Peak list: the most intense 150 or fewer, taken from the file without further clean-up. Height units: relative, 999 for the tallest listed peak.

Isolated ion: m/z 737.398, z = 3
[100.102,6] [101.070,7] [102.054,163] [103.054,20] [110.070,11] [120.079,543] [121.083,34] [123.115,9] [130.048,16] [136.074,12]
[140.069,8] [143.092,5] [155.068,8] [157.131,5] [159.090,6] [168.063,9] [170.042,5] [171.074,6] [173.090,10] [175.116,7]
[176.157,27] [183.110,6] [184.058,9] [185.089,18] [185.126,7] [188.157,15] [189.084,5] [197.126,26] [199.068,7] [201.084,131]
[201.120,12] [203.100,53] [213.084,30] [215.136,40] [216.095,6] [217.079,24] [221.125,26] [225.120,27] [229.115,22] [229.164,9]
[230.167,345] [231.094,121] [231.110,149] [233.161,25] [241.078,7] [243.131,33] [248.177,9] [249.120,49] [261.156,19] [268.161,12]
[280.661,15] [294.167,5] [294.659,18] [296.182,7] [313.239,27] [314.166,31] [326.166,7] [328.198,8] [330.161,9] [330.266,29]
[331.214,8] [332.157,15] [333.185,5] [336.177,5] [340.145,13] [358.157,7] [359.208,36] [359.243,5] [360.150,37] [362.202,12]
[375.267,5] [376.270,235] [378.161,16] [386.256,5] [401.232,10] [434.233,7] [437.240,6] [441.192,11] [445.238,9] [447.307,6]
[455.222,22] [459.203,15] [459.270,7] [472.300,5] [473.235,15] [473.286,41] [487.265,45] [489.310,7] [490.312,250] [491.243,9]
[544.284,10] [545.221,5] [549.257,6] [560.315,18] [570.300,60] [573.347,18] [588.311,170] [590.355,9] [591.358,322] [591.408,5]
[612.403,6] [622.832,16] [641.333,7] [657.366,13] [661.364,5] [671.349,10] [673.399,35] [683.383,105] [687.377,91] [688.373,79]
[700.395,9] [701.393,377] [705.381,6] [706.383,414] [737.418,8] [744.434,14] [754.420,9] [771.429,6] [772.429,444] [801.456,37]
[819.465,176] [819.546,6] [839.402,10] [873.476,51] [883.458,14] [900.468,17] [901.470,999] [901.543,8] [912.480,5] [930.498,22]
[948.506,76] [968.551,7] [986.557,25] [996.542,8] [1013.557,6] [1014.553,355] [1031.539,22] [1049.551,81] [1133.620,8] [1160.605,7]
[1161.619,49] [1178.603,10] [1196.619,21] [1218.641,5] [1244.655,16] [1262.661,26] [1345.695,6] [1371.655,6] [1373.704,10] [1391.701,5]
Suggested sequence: [TMT6plex]-EQTLAELFTELDTNK[TMT6plex] (0.90)
Modified residues: a TMT 6/10/11-plex tag on the N-terminus and a TMT 6/10/11-plex tag on K15
Molecular formula: C92[13C]8H162N20[15N]2O33
Explained intensity: 90%
Cleavages seen: 14 of 14
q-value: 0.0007
Protein: EF-hand domain-containing protein (NEMVEDRAFT_v1g211472, A7SFH0)
Protein positions: 232-246
Protein's organism: Nematostella vectensis
Observed mass: 2209.172 Da
Annotation: 101.070 is immonium Q, 102.054 is immonium E, 120.079 is immonium F, 121.083 is immonium F isotope, 157.131 is LA-CO internal, 173.090 is AE-CO internal, 185.126 is LA internal, 189.084 is DT-CO internal, 197.126 is TL-H2O internal, 199.068 is DT-H2O internal, 201.084 is AE internal, 201.120 is LD-CO internal, 203.100 is TE-CO internal, 213.084 is TE-H2O internal, 215.136 is TL internal, 216.095 is TN internal, 217.079 is DT internal, 221.125 is FT-CO internal, 225.120 is EL-H2O internal, 229.115 is LD internal, 230.167 is whole tag, 231.094 is TE internal, 231.110 is FT-H2O internal, 233.161 is LF-CO internal, 243.131 is EL internal, 249.120 is FT internal, 261.156 is LF internal, 296.182 is y3++, 314.166 is LAE internal, 330.161 is LDT internal, 331.214 is a1, 340.145 is ELD-H2O internal, 358.157 is ELD internal, 359.208 is b1, 359.243 is y1-NH3, 360.150 is FTE-H2O internal, 362.202 is LFT internal, 376.270 is y1, 378.161 is FTE internal, 401.232 is y5-H2O++, 459.203 is TELD internal, 459.270 is a2, 472.300 is y2-H2O, 473.286 is y2-NH3, 487.265 is b2, 490.312 is y2, 491.243 is ELFT internal, 560.315 is a3, 570.300 is b3-H2O, 573.347 is y3-H2O, 588.311 is b3, 591.358 is y3, 673.399 is a4, 683.383 is b4-H2O, 688.373 is y4-H2O, 701.393 is b4, 706.383 is y4, 744.434 is a5, 754.420 is b5-H2O, 772.429 is b5, 801.456 is y5-H2O, 819.465 is y5, 873.476 is a6, 883.458 is b6-H2O, 901.470 is b6, 930.498 is y6-H2O, 948.506 is y6, 986.557 is a7, 996.542 is b7-H2O, 1014.553 is b7, 1031.539 is y7-H2O, 1049.551 is y7, 1133.620 is a8, 1161.619 is b8, 1178.603 is y8-H2O, 1196.619 is y8, 1244.655 is b9-H2O, 1262.661 is b9, 1373.704 is b10-H2O, 1391.701 is b10

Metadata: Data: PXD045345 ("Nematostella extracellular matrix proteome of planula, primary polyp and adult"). The biological source of the sample is Nematostella vectensis. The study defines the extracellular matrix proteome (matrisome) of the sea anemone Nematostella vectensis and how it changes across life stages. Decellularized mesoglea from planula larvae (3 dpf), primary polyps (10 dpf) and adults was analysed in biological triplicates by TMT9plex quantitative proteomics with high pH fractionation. The sample: material: decellularized mesoglea (extracellular matrix). Digestion: trypsin. The instrument used was Q Exactive.